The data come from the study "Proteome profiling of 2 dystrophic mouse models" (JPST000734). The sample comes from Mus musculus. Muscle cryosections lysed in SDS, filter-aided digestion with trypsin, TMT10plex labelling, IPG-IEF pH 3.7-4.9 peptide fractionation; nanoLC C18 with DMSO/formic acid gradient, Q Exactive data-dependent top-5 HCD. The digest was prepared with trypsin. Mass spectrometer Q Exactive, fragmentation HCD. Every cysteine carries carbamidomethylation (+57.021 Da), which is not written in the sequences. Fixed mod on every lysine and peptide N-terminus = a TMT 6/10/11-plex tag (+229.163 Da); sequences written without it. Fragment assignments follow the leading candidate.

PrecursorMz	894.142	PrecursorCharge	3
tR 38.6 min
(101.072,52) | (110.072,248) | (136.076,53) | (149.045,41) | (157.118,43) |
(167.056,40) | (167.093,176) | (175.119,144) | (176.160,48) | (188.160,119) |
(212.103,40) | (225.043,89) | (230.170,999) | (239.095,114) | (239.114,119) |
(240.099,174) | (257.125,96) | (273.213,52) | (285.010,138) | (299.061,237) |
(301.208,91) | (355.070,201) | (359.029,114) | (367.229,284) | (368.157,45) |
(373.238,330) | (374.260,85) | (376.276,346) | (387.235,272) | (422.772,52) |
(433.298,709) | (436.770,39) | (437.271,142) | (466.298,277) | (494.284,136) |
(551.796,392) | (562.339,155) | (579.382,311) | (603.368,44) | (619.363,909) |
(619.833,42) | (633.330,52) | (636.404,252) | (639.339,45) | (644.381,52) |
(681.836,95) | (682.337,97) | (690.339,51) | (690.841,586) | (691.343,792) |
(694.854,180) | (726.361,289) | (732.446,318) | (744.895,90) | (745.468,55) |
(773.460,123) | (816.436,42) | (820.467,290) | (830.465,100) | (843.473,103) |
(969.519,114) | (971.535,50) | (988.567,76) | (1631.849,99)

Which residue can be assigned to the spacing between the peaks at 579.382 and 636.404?
gap=57.022; residue=glycine (G); residue mass=57.021

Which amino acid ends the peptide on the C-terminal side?
K, that is, lysine.

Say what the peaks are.
101.072: imm(Q); 110.072: imm(H); 136.076: imm(Y); 230.170: cleaved tag; 257.125: int(QQ); 367.229: b1; 376.276: y1; 387.235: b5^2+; 433.298: y2; 436.770: b6^2+; 466.298: b2; 494.284: b7^2+; 551.796: b8^2+; 562.339: y3; 579.382: b3; 619.363: y4; 633.330: b9^2+; 636.404: b4; 681.836: b10-H2O^2+; 682.337: b10-H2O^2+ M+1; 690.841: b10^2+; 691.343: b10^2+ M+1; 726.361: b11^2+; 732.446: y5; 745.468: a5; 773.460: b5; 843.473: y6-NH3; 971.535: y7-NH3; 988.567: y7

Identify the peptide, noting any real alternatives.
HVIGHVDDYDALQQQIGEGK
Est. probability: 99%
Alternative assignments: none

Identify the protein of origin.
Myomegalin (Pde4dip, Q80YT7), residues 2057 to 2076.